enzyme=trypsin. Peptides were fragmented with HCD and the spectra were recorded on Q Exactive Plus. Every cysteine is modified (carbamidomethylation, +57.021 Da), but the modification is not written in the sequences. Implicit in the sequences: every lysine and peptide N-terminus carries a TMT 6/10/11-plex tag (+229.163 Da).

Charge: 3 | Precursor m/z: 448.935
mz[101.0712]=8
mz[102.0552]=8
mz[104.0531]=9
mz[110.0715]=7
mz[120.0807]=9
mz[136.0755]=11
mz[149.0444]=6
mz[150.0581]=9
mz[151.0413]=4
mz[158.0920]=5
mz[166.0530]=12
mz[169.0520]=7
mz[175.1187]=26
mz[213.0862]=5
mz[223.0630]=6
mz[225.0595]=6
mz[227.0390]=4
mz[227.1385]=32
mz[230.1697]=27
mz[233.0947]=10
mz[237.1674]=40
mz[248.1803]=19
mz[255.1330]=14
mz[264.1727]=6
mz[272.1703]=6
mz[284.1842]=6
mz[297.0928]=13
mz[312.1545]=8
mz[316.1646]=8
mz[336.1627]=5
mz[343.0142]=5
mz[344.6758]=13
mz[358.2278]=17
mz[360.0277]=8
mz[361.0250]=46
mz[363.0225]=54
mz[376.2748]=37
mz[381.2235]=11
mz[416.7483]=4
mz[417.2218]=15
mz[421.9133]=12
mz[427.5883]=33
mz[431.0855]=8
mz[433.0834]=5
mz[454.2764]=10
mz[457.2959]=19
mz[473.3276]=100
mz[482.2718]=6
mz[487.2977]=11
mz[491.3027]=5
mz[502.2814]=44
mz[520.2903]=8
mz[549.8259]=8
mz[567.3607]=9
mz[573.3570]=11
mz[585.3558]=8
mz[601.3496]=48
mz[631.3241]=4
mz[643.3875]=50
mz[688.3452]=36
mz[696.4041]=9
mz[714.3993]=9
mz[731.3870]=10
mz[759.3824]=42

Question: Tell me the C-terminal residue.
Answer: Lysine, K.

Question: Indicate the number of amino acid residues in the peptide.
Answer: Number of residues: 9.

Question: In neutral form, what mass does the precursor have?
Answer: It is 1343.783 Da, since (m/z − 1.00728) × 3 gives that value.

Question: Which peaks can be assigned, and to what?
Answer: y_1 +K (376.2748), y_2 +P (473.3276), y_2 2+ (237.1674), b_4 (631.3241), b_5 +G (688.3452), b_6 +A (759.3824), a_6 (731.3870), Imm-Q (101.0712), tag ion (230.1697)

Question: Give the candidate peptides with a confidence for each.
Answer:
1. TDGQGALPK (prob. 99%)